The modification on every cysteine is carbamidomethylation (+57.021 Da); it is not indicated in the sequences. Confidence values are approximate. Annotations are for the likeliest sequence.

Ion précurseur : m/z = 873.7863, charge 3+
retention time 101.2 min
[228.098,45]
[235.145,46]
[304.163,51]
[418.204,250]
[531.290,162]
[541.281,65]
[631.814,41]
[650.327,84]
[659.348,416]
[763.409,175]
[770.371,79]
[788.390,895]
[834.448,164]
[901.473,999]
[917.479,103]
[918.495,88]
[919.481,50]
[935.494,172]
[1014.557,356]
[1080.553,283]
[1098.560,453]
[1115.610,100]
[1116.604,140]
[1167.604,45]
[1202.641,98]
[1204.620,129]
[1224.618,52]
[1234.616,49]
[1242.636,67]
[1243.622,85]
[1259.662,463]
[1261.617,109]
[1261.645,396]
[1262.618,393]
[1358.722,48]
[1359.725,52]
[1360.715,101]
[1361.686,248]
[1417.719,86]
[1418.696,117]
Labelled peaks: 304.163: y2 | 418.204: y3 | 531.290: y4 | 659.348: y5 | 788.390: y6 | 901.473: y7 | 1014.557: y8 | 1115.610: y9 | 1202.641: y10 | 1259.662: y11 | 1358.722: y12 | 650.327: b7 | 763.409: b8 | 834.448: b9 | 935.494: b10 | 1098.560: b11 | 1261.617: b12 | 1417.719: b14 | 770.371: y6-H2O | 1242.636: y11-NH3 | 917.479: b10-H2O | 1080.553: b11-H2O | 1243.622: b12-H2O | 1359.725: y12 isotope
Rank 1: GVADAVHIATYYVGSTLLEQLNER (0.99)
Formula: C116H183N31O38
Monoisotopic mass: 2618.3340 Da
Precursor mass error: +1.2 ppm
Explained intensity: 74%
Cleavages seen: 16 of 23
Protein match: K Homology domain-containing protein (SMACR_04885, A0A8S8ZYY1)
Location: 260-283
Organism: Sordaria macrospora
Specificity: one end was not made by the enzyme
Stretches of unproven order: G1-H7, E23-R24

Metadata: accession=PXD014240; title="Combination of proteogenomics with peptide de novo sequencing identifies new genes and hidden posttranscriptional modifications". Taxon: Sordaria macrospora. Experimental condition: strain: R19027 (wild type); genotype: wild type; genome: PRJNA391581; material: mycelium; time: 7 days; medium: BMM liquid medium; method: trypsin digestion, pH 8. Digestion: trypsin.